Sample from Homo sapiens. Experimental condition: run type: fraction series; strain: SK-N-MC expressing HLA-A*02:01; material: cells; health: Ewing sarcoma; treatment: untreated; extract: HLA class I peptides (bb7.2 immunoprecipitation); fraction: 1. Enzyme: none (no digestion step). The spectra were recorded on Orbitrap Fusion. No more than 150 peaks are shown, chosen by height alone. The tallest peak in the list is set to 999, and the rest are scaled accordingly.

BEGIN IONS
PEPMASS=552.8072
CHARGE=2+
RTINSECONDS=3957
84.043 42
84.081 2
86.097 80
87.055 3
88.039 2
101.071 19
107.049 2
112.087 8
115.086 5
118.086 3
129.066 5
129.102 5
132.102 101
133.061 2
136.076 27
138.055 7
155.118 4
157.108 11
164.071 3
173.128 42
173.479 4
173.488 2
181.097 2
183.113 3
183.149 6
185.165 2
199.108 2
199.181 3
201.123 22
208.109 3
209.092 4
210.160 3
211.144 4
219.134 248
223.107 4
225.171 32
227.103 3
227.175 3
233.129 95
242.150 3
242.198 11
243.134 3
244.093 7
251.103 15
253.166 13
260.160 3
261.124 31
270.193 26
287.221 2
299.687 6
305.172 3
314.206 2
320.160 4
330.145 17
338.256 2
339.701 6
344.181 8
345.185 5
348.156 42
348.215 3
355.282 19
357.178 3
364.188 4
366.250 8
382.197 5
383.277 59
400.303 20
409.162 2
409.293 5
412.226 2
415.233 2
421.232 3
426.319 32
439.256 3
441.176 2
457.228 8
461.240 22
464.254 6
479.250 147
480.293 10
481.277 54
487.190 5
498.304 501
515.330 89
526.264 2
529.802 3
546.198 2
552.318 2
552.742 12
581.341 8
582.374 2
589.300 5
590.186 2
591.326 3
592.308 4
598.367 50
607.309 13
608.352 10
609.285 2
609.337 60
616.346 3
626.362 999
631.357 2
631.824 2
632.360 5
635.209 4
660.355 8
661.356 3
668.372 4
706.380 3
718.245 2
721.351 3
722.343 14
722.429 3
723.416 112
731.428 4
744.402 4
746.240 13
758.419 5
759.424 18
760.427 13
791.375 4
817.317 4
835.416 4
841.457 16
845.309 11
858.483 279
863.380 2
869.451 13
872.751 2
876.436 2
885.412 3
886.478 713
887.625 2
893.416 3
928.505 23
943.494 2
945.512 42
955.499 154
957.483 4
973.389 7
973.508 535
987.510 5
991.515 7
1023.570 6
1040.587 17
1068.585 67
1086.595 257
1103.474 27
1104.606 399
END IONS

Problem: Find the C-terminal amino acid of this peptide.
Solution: L/I (leucine or isoleucine).

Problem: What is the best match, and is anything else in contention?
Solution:
* RILDQPYSL: very high

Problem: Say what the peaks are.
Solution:
| m/z | ion |
|---|---|
| 132.102 | y1 |
| 219.134 | y2 |
| 382.197 | y3 |
| 479.250 | y4 |
| 607.309 | y5 |
| 722.343 | y6 |
| 835.416 | y7 |
| 270.193 | b2 |
| 383.277 | b3 |
| 498.304 | b4 |
| 626.362 | b5 |
| 723.416 | b6 |
| 886.478 | b7 |
| 973.508 | b8 |
| 201.123 | y2-H2O |
| 364.188 | y3-H2O |
| 461.240 | y4-H2O |
| 589.300 | y5-H2O |
| 253.166 | b2-NH3 |
| 366.250 | b3-NH3 |
| 480.293 | b4-H2O |
| 481.277 | b4-NH3 |
| 608.352 | b5-H2O |
| 609.337 | b5-NH3 |
| 305.172 | b5-NH3++ |
| 869.451 | b7-NH3 |
| 955.499 | b8-H2O |
| 242.198 | a2 |
| 355.282 | a3 |
| 598.367 | a5 |
| 858.483 | a7 |
| 945.512 | a8 |
| 1104.606 | prec |
| 199.181 | int IL-CO |
| 223.107 | int YS-CO |
| 227.175 | int IL |
| 233.129 | int PY-CO |
| 244.093 | int DQ |
| 251.103 | int YS |
| 261.124 | int PY |
| 330.145 | int PYS-H2O |
| 348.156 | int PYS |
| 357.178 | int LDQ |
| 84.043 | imm(Q-NH3) |
| 86.097 | imm(L/I) |
| 88.039 | imm(D) |
| 101.071 | imm(Q) |
| 112.087 | imm(R-NH3) |
| 136.076 | imm(Y) |

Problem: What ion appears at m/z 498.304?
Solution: The signal at m/z 498.304 is annotated b4: the first 4 residues (RILD), charge 1+.

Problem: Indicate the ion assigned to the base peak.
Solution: You are looking at b5 at m/z 626.362, which corresponds to the first 5 residues (RILDQ), charge 1+.